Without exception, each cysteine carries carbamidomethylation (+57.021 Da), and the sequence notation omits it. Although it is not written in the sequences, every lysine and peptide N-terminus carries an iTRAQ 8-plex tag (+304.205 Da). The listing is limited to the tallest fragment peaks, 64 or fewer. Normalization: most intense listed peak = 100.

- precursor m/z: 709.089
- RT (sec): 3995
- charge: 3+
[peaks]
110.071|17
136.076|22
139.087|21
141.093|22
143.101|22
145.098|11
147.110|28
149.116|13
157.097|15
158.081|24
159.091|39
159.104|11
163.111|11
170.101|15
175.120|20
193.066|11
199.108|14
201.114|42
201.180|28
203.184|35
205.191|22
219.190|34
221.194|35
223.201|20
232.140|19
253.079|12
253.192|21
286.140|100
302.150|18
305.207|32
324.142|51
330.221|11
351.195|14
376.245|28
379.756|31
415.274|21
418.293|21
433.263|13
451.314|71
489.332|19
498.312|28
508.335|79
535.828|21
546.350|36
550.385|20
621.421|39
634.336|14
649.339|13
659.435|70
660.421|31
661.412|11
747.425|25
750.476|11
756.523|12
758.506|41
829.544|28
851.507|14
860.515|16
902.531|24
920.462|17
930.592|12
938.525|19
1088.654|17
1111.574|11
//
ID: AIGIVATTGVSTEIGK
ID confidence: confident
Explained intensity: 29%
Bond coverage: 13 of 15
Precursor neutral mass: 2124.245 Da
Order not shown by the fragments: T8-G9, T12-E13
Matched peaks: 376.245 = b1, 451.314 = y1, 489.332 = b2, 508.335 = y2, 546.350 = b3, 621.421 = y3, 659.435 = b4, 758.506 = b5, 829.544 = b6, 851.507 = y5, 930.592 = b7, 938.525 = y6, 1088.654 = b9

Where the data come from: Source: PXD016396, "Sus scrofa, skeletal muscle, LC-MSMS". Origin (species): Sus scrofa domesticus. The sample: run type: fraction series; strain: Duroc x Landrace x Large White crossbred; material: longissimus dorsi skeletal muscle; multiplexed diets: control (1.31% lysine), lysine deficiency (0.83% lysine), lysine rescue, pooled reference; fraction: 8. The peptides result from digestion with trypsin. The instrument in this experiment was Orbitrap Fusion; ions were fragmented by HCD.